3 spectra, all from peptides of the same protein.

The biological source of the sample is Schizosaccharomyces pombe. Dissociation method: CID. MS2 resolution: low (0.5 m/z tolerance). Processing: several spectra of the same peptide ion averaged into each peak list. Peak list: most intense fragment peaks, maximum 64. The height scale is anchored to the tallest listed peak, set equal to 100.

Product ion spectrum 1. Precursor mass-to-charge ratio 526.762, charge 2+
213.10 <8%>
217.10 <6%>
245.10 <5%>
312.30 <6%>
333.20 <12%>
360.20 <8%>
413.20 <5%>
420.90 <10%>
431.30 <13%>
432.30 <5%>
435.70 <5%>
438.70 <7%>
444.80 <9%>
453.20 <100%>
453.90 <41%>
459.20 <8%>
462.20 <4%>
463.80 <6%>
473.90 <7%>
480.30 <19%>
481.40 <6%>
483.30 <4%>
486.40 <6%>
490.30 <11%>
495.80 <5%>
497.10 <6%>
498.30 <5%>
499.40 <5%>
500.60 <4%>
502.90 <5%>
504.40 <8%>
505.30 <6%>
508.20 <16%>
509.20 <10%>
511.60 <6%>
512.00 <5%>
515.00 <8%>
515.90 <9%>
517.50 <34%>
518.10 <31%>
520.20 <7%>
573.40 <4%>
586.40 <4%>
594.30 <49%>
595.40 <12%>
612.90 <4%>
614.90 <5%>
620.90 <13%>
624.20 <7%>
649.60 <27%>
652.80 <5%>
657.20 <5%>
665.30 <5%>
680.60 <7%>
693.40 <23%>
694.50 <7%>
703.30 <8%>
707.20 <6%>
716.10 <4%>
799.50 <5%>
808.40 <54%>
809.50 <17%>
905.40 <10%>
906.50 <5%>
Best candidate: FPDVNFTGR - confident, 99%
Assigned peaks: 217.10 = a2 | 245.10 = b2 | 333.20 = y3 | 360.20 = b3 | 453.20 = y8²⁺ | 459.20 = b4 | 462.20 = y4-H2O | 480.30 = y4 | 481.40 = y4+i | 517.50 = parent-H2O²⁺ | 573.40 = b5 | 594.30 = y5 | 595.40 = y5+i | 693.40 = y6 | 694.50 = y6+i | 703.30 = b6-NH3 | 808.40 = y7 | 809.50 = y7+i | 905.40 = y8 | 906.50 = y8+i

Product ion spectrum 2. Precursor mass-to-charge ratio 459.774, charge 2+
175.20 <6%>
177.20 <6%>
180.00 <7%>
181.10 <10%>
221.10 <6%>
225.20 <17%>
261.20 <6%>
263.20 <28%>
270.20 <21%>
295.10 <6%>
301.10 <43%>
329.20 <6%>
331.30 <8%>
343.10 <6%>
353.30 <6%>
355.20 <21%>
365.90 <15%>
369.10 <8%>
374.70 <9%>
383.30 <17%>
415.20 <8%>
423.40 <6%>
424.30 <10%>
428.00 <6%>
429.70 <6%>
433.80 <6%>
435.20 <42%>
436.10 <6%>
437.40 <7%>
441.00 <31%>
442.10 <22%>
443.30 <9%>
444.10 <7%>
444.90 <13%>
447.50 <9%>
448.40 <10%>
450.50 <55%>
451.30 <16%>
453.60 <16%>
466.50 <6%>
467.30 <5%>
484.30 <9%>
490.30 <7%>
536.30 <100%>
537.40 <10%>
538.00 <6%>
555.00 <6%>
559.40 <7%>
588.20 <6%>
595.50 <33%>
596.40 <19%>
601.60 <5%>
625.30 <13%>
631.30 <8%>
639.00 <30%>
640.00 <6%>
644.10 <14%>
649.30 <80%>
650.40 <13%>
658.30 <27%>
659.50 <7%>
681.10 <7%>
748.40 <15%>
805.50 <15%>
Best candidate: IGVITPYR - confident, 99%
Assigned peaks: 175.20 = y1 | 270.20 = b3 | 374.70 = y6²⁺ | 383.30 = b4 | 435.20 = y3 | 436.10 = y3+i | 450.50 = parent-H2O²⁺ | 484.30 = b5 | 536.30 = y4 | 537.40 = y4+i | 631.30 = y5-H2O | 649.30 = y5 | 650.40 = y5+i | 748.40 = y6 | 805.50 = y7

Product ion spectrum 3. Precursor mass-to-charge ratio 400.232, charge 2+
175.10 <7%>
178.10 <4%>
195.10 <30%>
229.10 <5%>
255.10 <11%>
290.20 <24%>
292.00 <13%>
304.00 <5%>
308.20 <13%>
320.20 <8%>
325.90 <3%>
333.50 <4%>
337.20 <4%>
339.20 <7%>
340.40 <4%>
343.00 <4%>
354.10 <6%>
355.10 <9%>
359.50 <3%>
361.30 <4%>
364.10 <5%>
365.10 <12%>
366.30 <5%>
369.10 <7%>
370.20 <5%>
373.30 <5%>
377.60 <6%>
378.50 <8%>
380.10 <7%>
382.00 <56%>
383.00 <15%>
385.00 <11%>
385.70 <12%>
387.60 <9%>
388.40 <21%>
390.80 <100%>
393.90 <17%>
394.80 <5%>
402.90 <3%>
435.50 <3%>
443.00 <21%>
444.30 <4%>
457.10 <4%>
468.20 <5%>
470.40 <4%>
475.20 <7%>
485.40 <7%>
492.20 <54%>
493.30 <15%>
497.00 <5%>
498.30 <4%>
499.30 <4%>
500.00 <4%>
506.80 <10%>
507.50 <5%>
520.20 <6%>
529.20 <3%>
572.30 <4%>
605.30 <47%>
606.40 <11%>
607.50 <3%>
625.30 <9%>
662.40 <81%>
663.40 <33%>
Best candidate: HGIGFLR - confident, 98%
Assigned peaks: 175.10 = y1 | 195.10 = b2 | 290.20 = b3-H2O | 308.20 = b3 | 365.10 = b4 | 390.80 = parent-H2O²⁺ | 475.20 = y4-NH3 | 492.20 = y4 | 493.30 = y4+i | 605.30 = y5 | 606.40 = y5+i | 625.30 = b6 | 662.40 = y6 | 663.40 = y6+i

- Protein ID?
  Helicase sen1 (sen1, Q92355).